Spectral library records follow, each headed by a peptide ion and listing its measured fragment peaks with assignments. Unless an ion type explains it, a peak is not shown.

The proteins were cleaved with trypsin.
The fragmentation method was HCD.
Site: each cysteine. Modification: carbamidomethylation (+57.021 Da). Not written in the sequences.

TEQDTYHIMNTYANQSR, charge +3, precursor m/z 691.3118
	[175.120,18] "y1"
	[203.103,100] "a2"
	[213.087,14] "b2-H2O"
	[231.098,36] "b2"
	[262.152,9] "y2"
	[373.135,10] "internal EQD"
	[390.210,6] "y3"
	[429.174,6] "b7-H2O++"
	[504.250,18] "y4"
	[517.202,8] "internal DTYH"
	[575.293,56] "y5"
	[667.822,15] "y11++"
	[738.350,27] "y6"
	[740.350,7] "y12-H2O++"
	[839.398,10] "y7"
	[840.407,10] "y7 M+1"
	[857.393,12] "y14++"
	[912.411,15] "y15-H2O++"
	[912.907,23] "y15-NH3++"
	[921.408,6] "y15++"
	[953.441,29] "y8"
	[1067.477,10] "y9-NH3"
	[1084.489,51] "y9"
	[1197.585,25] "y10"
	[1334.624,16] "y11"
Match probability: 99%

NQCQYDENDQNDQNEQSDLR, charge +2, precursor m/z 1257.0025
	[175.120,38] "y1"
	[226.082,32] "b2-NH3"
	[243.109,79] "b2"
	[288.204,100] "y2"
	[289.099,39] "internal QC"
	[403.141,63] "b3"
	[490.269,40] "y4"
	[747.362,37] "y6"
	[861.412,61] "y7"
	[1704.726,36] "y14"
	[1802.696,46] "y15-NH3"
	[1819.734,40] "y15"
	[1982.833,34] "y16"
Match probability: 99%